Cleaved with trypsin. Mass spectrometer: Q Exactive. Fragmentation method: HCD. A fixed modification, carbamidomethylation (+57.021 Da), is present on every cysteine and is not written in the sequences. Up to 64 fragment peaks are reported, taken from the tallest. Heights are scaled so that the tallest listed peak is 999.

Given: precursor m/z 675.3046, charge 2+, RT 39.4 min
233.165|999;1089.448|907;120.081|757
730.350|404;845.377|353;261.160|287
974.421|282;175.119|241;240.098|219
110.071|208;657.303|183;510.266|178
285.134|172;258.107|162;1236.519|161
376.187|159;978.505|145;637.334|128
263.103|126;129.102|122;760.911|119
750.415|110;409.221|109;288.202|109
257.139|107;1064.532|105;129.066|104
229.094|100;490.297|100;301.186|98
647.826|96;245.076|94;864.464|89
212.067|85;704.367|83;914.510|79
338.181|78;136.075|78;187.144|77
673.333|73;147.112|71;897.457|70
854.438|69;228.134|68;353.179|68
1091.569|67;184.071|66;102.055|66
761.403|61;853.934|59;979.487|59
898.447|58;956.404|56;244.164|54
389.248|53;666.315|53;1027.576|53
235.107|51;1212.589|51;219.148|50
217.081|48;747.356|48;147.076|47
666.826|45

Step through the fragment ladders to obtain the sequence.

A precursor at m/z 675.3046 with charge 2+ means a neutral mass of 1348.595 Da.

y series read C-terminus first; origin at water plus a proton (19.018):
y1 175.119: +156.101 = R
y2 338.181: +163.062 = Y
y3 409.221: +71.040 = A
y4 510.266: +101.045 = T
y5 673.333: +163.067 = Y
y6 730.350: +57.017 = G
y7 845.377: +115.027 = D
y8 974.421: +129.044 = E
y9 1089.448: +115.027 = D
y10 1236.519: +147.071 = F
Intact peptide (MH+) less the final y ion: 113.08 = L/I

b series, N-terminal residue first, counted from a proton (1.007):
b2 261.160: +260.153 = a gap that could be F + L/I
b3 376.187: +115.027 = D

The peptide comes out as LFDEDGYTAYR, calculated mass 1348.594 Da. Caveat: nothing in these steps tells L from I.

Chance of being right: 99%
Peaks accounted for:
102.06: Imm-E
120.08: Imm-F
136.08: Imm-Y
175.12: y1
217.08: internal-DE-CO
233.17: a2
235.11: internal-AY
245.08: internal-DE
261.16: b2
263.10: internal-FD
338.18: y2
376.19: b3
409.22: y3
510.27: y4
673.33: y5
730.35: y6
845.38: y7
956.40: y8-H2O
974.42: y8
1089.45: y9
1236.52: y10
Looks chimeric with: EQLNNLM[Oxidation]TTLR (2+), giving b2 258.11, y2 288.20, y3 389.25, y4 490.30, y5 637.33, y6 750.42, y7 864.46, y8 978.51